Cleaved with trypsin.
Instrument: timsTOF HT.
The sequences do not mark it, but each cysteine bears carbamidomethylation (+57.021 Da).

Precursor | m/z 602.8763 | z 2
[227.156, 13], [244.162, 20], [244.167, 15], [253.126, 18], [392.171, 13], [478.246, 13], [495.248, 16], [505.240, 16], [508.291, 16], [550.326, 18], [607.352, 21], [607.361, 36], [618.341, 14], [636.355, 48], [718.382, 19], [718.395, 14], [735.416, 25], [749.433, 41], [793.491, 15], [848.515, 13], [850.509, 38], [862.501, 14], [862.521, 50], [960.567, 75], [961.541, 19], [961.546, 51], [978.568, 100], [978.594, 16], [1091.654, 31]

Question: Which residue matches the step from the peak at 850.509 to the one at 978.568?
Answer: The match is glutamine (Q): gap 128.059, residue mass 128.059.

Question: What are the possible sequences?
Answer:
  LIQGSHIIVPK [high]

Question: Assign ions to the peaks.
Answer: 244.17 (y2) | 618.34 (b6-18) | 636.36 (b6) | 749.43 (b7) | 793.49 (y7) | 850.51 (y8) | 862.52 (b8) | 960.57 (y9-18) | 961.55 (y9-17) | 978.57 (y9) | 1091.65 (y10)

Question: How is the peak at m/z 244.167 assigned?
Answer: Ion: y2. m/z: 244.167. Corresponds to the last 2 residues (PK), charge 1+.

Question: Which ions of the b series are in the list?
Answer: b6, b7 and b8.

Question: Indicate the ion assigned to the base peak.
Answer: m/z 978.568 corresponds to y9, i.e. the last 9 residues (QGSHIIVPK), charge 1+.

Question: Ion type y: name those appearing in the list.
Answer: y2, y7, y8, y9 and y10.